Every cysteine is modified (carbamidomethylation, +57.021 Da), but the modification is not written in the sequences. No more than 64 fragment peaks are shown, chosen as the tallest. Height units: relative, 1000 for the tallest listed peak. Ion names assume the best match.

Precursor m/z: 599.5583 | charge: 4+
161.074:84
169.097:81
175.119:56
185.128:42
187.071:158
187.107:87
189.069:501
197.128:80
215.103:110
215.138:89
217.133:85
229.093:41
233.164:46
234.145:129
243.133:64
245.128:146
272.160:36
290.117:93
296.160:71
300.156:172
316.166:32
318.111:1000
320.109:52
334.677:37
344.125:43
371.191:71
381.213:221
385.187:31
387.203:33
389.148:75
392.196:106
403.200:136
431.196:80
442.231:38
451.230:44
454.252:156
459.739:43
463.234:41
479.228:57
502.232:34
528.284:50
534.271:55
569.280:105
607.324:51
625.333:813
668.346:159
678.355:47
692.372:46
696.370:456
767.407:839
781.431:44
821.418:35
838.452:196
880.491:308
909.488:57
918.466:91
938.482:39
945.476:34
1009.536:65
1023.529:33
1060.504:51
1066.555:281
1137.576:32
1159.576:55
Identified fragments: 175.119: y(1)+ | 454.252: y(4)+ | 569.280: y(5)+ | 668.346: y(6)+ | 334.677: y(6)++ | 781.431: y(7)+ | 838.452: y(8)+ | 909.488: y(9)+ | 1023.529: y(10)+ | 1137.576: y(11)+ | 215.103: b(2)+ | 1159.576: b(11)+ | 821.418: y(8)-NH3+ | 187.107: a(2)+
Best match: VDEGFGRLDGLVNNAGIVDHAAR - probable, 90%
Precursor mass error: +0.0 ppm
Bonds covered: 11 of 22
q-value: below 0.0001
Source protein: Oxidoreductase, short chain dehydrogenase/reductase family (SPO2842, Q5LPK6)
Residues: 74-96
Taxon: Ruegeria pomeroyi
Neutral mass: 2394.204 Da
Further peaks fit a co-eluting peptide: MGEIAAPFFSK (2+), giving 189.069: b(2)+ | 234.145: y(2)+ | 318.111: b(3)+ | 381.213: y(3)+ | 431.196: b(4)+ | 502.232: b(5)+ | 528.284: y(4)+ | 625.333: y(5)+ | 696.370: y(6)+ | 767.407: y(7)+ | 880.491: y(8)+ | 1009.536: y(9)+ | 1066.555: y(10)+

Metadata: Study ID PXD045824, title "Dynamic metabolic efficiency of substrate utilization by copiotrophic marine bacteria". The study covers Alteromonas macleodii and Ruegeria pomeroyi DSS-3. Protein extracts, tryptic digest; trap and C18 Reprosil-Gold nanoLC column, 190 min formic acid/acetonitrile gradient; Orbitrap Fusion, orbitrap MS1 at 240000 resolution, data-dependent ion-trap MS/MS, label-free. Proteolysis: trypsin. The instrument was Orbitrap Fusion.